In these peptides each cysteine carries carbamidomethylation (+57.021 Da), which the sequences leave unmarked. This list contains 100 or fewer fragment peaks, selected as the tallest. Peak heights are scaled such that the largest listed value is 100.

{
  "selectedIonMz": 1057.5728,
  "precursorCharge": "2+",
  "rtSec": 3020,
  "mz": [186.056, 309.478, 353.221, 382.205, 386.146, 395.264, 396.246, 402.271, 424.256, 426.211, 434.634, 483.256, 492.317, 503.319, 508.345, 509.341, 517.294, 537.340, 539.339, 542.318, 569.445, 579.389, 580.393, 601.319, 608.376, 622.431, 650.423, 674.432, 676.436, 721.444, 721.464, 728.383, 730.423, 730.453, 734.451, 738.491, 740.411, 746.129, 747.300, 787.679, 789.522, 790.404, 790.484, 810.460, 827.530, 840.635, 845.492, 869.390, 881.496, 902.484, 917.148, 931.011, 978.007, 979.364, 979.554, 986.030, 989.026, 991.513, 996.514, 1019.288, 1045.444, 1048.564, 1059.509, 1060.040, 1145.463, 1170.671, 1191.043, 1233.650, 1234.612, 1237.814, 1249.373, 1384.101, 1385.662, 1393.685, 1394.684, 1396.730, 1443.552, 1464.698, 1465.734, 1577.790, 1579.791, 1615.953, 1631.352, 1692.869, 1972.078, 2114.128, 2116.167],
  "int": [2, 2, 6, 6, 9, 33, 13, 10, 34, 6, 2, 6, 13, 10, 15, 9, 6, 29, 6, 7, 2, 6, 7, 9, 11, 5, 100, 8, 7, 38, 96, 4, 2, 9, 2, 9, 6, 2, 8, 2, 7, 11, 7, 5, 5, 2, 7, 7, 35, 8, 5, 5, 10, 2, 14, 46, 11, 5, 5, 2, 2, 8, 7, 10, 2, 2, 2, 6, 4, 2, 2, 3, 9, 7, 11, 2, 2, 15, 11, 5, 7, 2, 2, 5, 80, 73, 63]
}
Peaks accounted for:
* 402.27 = y4
* 503.32 = y5
* 730.45 = y8
* 1233.65 = y12
* 1393.69 = y13
* 1464.70 = y14
* 1577.79 = y15
* 902.48 = y17++
* 1972.08 = y19
* 424.26 = b5
* 537.34 = b6
* 650.42 = b7
* 721.46 = b8
* 881.50 = b9
* 978.01 = y19-NH3++
* 622.43 = a7
* 1048.56 = precursor-H2O++
* 2114.13 = precursor
* 353.22 = int. APAL
* 395.26 = int. PALL
* 579.39 = int. PALLIA
* 1394.68 = y13 isotope
Proposed sequence: AAPALLIACPEYNGGLTAALK
Probability correct: 99%
Close rivals: nothing close
Modifications: only the fixed ones; Mass error: +3.3 ppm; Cleavages seen: 10 of 20; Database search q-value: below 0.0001; Observed mass: 2113.131 Da

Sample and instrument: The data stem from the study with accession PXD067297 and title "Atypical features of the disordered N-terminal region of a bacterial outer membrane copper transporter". Organism(s): Caulobacter vibrioides NA1000. The sample: strain: NA1000; medium: PYE. Digest: trypsin. Instrument: timsTOF Pro.